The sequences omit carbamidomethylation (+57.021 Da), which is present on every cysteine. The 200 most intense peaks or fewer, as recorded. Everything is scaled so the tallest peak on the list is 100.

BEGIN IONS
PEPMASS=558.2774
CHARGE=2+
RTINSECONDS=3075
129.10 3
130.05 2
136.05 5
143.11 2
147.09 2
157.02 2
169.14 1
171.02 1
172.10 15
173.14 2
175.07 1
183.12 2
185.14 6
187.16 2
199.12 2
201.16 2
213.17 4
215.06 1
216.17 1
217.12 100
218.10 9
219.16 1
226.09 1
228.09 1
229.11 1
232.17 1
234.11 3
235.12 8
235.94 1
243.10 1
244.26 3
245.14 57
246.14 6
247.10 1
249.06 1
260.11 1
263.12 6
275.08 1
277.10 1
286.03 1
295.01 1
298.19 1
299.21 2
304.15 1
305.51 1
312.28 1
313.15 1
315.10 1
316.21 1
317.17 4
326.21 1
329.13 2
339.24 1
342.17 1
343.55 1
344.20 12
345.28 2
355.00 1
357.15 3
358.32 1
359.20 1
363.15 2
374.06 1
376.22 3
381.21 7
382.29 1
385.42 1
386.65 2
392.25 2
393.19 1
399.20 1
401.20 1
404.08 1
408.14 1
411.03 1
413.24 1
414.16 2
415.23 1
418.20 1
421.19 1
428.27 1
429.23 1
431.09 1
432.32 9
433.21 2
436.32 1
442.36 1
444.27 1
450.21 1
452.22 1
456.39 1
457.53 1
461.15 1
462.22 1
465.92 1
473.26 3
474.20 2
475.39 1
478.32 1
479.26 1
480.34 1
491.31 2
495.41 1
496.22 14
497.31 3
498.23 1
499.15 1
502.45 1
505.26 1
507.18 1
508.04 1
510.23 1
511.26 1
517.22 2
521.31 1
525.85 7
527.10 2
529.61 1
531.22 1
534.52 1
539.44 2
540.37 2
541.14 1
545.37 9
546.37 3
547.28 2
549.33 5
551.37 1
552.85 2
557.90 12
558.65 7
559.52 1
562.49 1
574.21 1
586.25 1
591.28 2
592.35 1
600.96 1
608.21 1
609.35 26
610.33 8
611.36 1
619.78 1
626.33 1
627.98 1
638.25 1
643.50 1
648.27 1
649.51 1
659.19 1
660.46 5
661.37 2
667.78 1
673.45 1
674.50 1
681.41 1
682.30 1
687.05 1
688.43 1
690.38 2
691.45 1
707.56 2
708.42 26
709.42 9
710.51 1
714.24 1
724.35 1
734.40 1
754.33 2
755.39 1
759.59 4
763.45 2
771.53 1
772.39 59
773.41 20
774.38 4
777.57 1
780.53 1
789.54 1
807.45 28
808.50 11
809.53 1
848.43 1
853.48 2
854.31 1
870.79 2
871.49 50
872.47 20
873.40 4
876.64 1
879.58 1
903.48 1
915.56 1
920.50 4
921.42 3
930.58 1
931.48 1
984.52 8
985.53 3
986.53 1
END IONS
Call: MLVYLDM[+15.9949]SK
Estimated probability: 99%
Modifications: oxidation on M7
Calculated monoisotopic mass: 1114.5403 Da
Matched intensity: 51%
Protein: Leucine-rich repeat-containing protein 7 (LRRC7, Q96NW7)
Neutral mass: 1114.540 Da
Order taken from the database: S8-K9
Fragment annotation: a2 = 217.12, y6 = 772.39, b2 = 245.14, y7 = 871.49, y5 = 609.35, y7 M+1 = 872.47, y6 M+1 = 773.41, y4 = 496.22, b3 = 344.20, y8 = 984.52, y5 M+1 = 610.33, y3 = 381.21, imm Y = 136.05, precursor-H2O 2+ = 549.33, y4 M+1 = 497.31, y8 M+1 = 985.53, y1-H2O = 129.10, y2 = 234.11, y6-H2O = 754.33, y3 M+1 = 382.29, y6-H2O M+1 = 755.39

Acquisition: Sample source (organism): Homo sapiens. Recorded for this sample: strain: HEK293T; material: cells; treatment: biotin; extract: streptavidin pull-down of biotinylated proteins. The proteins underwent trypsin digestion. Fragment spectra were generated by HCD and measured on Orbitrap Fusion. Fragment tolerance: 0.5 m/z.